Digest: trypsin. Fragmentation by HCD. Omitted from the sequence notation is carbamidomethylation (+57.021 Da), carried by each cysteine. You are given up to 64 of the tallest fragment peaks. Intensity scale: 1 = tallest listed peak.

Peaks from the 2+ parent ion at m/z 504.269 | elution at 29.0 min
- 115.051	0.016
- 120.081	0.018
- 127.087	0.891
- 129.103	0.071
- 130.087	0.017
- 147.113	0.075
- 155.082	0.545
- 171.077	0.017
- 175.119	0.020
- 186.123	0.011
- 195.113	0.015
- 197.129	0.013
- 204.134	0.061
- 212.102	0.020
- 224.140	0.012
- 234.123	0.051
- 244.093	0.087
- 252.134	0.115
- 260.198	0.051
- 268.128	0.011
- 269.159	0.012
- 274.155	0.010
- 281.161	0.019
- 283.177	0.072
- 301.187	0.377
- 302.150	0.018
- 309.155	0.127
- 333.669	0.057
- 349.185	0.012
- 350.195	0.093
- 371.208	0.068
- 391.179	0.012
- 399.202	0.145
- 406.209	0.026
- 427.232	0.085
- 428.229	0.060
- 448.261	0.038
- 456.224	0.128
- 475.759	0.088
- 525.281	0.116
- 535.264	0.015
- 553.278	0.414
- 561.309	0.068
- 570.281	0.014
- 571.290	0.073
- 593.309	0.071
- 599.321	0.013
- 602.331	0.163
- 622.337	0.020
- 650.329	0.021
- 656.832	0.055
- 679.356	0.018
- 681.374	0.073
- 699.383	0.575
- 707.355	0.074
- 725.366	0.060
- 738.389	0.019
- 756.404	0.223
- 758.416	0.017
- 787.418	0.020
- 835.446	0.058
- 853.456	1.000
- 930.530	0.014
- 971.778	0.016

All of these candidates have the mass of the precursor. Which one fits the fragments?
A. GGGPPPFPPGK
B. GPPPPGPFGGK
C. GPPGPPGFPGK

C, sequence GPPGPPGFPGK. The counts of b and y ions that match are 6 for A, 9 for B and 16 for C.

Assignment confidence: secure, 99%
Labelled peaks: imm F 120.081, a_2 127.087, y_1-H2O 129.103, y_1-NH3 130.087, y_1 147.113, b_2 155.082, y_2-H2O 186.123, PP internal 195.113, y_2 204.134, a_3 224.140, b_3-H2O 234.123, b_3 252.134, a_4 281.161, y_3-H2O 283.177, y_3 301.187, PGF internal 302.150, b_4 309.155, PPGP internal 349.185, y_7++ 350.195, PPGF internal 399.202, b_5 406.209, y_9++ 427.232, y_4 448.261, PGFPG internal 456.224, y_10++ 475.759, PGPPGF internal 553.278, y_6 602.331, a_8 679.356, y_7 699.383, b_8 707.355, y_8 756.404, y_9 853.456